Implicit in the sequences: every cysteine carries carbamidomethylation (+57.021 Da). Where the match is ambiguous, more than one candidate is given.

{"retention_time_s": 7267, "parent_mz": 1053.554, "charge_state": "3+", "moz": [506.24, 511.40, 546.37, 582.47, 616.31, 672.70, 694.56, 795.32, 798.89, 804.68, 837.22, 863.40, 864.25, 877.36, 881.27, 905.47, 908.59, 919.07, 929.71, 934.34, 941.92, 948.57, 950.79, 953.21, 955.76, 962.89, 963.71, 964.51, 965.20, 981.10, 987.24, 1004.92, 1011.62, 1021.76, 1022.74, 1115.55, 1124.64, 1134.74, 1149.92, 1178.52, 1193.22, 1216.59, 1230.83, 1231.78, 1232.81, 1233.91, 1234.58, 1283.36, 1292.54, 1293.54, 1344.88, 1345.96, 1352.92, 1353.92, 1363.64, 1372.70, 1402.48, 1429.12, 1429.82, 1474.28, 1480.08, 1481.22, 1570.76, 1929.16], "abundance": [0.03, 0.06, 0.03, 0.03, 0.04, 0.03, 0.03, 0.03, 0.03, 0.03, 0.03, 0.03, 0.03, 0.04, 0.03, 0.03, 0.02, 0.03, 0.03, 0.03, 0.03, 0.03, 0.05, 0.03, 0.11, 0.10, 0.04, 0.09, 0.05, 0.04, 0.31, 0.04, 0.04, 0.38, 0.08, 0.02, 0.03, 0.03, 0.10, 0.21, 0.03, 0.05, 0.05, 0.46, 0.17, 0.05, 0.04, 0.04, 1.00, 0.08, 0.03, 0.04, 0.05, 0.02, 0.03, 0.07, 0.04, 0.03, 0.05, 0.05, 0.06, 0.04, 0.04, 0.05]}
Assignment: SLTGGCPMGPYIVTK[+8.0142]DELPLPENVNIVTK[+8.0142] (secure)
Modified residues: a heavy SILAC label on K15 and a heavy SILAC label on K29
Formula: C127[13C]12H228N30[15N]4O44S2
Monoisotopic mass: 3157.6374 Da
Explained intensity: 68%
Cleavages seen: 12 of 28
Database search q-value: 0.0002
Protein match: Uncharacterized protein SAV0968 (SAV0968, Q99VC2)
Residues: 195-223
Neutral mass: 3157.640 Da
Order taken from the database: S1-L2, T3-C6, P7-M8, P10-I12, V13-T14, D16-E17, P21-V24, N25-K29
Peak labels: y5 = 582.47, y9 = 1021.76, y9++ = 511.40, y10 = 1134.74, y11 = 1231.78, y12 = 1344.88, y14++ = 795.32, y15++ = 863.40, y17++ = 962.89, y20++ = 1149.92, y21++ = 1178.52, y23++ = 1292.54, y27++ = 1480.08, y27+++ = 987.24, b12 = 1234.58, b18++ = 964.51, b12-H2O = 1216.59, b18-H2O++ = 955.76, y9 isotope = 1022.74, y11 isotope = 1232.81

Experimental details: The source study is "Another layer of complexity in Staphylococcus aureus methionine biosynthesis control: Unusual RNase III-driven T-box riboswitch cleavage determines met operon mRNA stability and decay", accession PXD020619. Taxonomy: Staphylococcus aureus subsp. aureus str. Newman. Enzyme: trypsin. Dissociation method: CID. MS2 resolution: low (0.5 m/z tolerance).